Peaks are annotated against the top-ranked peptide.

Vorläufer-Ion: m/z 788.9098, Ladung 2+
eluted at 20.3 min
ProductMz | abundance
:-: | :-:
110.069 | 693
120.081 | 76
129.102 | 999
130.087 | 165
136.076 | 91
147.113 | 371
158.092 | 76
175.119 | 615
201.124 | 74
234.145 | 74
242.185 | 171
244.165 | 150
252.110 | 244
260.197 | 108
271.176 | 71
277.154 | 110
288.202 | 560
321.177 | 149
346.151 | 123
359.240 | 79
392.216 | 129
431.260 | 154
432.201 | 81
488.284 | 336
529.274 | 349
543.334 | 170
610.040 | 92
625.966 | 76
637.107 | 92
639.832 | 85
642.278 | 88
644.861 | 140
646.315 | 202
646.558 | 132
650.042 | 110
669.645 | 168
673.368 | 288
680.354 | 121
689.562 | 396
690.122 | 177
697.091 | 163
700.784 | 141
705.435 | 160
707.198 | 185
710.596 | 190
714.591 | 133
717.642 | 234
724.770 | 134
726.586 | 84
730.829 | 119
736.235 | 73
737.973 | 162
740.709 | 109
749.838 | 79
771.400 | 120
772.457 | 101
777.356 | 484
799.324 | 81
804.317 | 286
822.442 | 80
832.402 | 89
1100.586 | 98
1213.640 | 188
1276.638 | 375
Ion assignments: Imm-H at 110.069 | y1-H2O at 129.102 | y1-NH3 at 130.087 | y1 at 147.113 | y2 at 234.145 | y3 at 321.177 | b3-H2O at 346.151 | y4 at 392.216 | y5 at 529.274 | b8-H2O at 832.402 | y12 at 1213.640
Best match: EPHNTTGLVVHASSK
Est. probability: 90%
Runners-up: n/a
Modifications: none | Elemental formula: C67H109N21O23 | Calculated mass: 1575.8005 Da | Precursor mass error: +2.9 ppm | Matched intensity: 27% | Bond coverage: 6 of 14 | Source protein: Large ribosomal subunit protein uL18m (A0A3Q0KU59) | Organism: Schistosoma mansoni | Observed mass: 1575.805 Da

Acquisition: The material is from Schistosoma mansoni. Sample details: material: male head; time: adult, 45 days after mouse infection; sex: male. Digestion: trypsin.